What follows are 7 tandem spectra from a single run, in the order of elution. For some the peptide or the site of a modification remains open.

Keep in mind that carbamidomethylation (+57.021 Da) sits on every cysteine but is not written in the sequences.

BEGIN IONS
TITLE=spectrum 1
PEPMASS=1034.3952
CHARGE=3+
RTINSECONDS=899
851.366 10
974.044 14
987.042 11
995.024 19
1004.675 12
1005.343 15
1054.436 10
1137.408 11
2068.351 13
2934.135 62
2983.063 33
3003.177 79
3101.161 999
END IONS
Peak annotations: none made
Likeliest peptide: unassigned
Measured neutral mass: 3100.164 Da

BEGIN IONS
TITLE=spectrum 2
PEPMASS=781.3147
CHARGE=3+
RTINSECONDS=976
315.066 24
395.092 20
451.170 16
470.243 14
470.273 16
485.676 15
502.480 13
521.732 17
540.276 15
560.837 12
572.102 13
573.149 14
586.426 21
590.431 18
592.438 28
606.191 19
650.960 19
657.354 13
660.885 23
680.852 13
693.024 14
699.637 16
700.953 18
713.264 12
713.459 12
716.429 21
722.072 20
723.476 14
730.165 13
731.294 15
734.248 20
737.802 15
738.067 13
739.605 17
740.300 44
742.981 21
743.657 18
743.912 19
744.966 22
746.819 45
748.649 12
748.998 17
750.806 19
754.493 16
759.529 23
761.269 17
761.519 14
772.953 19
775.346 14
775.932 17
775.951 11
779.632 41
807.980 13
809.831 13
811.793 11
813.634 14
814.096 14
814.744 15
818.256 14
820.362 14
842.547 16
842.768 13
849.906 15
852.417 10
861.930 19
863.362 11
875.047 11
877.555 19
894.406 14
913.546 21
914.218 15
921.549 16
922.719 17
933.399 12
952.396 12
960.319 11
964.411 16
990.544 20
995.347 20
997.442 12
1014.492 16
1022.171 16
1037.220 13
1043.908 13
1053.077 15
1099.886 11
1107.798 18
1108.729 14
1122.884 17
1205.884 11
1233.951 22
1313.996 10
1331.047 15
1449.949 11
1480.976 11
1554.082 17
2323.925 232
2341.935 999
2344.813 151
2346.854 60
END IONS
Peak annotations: none made
Likeliest peptide: no reliable match
Measured neutral mass: 2340.922 Da

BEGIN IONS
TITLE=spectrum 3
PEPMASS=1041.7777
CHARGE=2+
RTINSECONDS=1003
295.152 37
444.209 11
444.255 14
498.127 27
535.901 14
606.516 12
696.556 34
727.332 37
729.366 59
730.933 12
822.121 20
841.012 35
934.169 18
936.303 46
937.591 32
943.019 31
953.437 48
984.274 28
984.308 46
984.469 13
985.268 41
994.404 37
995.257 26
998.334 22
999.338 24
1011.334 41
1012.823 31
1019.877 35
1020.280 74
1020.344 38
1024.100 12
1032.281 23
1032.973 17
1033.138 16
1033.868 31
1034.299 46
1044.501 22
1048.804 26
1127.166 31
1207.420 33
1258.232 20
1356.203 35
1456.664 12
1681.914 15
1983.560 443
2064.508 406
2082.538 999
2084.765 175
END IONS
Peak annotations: none made
Likeliest peptide: unknown
Measured neutral mass: 2081.541 Da

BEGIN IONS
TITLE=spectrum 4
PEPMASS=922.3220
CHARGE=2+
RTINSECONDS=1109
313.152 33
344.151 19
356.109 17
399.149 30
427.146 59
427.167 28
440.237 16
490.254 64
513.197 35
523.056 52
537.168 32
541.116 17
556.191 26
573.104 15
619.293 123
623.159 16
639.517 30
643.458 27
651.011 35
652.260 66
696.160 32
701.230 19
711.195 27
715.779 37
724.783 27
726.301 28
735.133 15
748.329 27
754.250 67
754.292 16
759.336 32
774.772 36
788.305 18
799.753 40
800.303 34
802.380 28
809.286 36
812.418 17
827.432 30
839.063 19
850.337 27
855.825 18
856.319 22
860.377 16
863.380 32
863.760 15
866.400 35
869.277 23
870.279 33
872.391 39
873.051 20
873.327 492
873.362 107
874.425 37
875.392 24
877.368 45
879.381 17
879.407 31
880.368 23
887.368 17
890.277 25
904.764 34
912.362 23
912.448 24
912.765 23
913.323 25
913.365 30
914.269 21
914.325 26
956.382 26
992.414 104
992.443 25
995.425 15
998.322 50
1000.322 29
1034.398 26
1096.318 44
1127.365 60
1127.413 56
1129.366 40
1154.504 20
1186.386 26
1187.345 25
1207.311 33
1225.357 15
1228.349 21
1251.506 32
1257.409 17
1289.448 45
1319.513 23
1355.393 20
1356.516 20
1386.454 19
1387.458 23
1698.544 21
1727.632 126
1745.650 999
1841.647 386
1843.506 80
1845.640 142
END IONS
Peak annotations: none made
Likeliest peptide: no reliable match
Measured neutral mass: 1842.629 Da

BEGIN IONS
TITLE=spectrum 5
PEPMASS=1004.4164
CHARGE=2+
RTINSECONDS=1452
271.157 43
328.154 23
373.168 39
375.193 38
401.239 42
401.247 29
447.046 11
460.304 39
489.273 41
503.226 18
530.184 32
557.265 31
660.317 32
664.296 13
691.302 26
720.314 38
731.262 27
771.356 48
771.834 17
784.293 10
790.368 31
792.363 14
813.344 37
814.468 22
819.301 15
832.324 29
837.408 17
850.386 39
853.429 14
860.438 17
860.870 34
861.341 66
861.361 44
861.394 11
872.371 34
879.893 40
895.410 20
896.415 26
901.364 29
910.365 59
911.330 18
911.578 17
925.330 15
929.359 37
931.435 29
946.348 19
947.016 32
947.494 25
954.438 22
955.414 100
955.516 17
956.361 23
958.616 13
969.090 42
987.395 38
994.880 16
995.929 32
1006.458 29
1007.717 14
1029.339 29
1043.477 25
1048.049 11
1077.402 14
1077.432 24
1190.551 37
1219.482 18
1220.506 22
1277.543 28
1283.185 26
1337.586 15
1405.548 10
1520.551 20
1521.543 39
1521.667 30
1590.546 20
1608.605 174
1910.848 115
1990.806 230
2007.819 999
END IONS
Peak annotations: none made
Likeliest peptide: none found
Measured neutral mass: 2006.818 Da

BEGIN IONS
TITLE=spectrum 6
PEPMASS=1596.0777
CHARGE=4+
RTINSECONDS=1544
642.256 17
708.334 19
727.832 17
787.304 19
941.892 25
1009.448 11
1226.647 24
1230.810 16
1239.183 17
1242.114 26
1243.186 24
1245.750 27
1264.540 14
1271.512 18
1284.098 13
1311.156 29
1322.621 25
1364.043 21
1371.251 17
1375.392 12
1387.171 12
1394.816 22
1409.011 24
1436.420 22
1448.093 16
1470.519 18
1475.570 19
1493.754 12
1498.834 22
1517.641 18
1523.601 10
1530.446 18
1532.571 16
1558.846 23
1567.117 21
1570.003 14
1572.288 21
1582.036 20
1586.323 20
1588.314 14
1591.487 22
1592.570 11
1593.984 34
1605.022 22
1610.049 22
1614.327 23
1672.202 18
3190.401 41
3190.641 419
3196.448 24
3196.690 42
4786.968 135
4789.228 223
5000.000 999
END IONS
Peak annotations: none made
Likeliest peptide: unknown
Measured neutral mass: 6380.282 Da

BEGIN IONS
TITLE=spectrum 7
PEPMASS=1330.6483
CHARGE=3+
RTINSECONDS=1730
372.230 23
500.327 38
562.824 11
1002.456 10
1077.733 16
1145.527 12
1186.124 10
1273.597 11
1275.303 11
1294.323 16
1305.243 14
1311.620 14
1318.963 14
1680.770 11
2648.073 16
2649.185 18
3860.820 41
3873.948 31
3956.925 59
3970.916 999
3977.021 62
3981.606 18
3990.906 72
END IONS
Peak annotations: none made
Likeliest peptide: not identified
Measured neutral mass: 3988.923 Da

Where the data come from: The sample was obtained from Homo sapiens. Sample details: strain: HEK293T; material: cell lysate; extract: TiO2 phosphopeptide enrichment. Enzyme used for proteolysis: trypsin.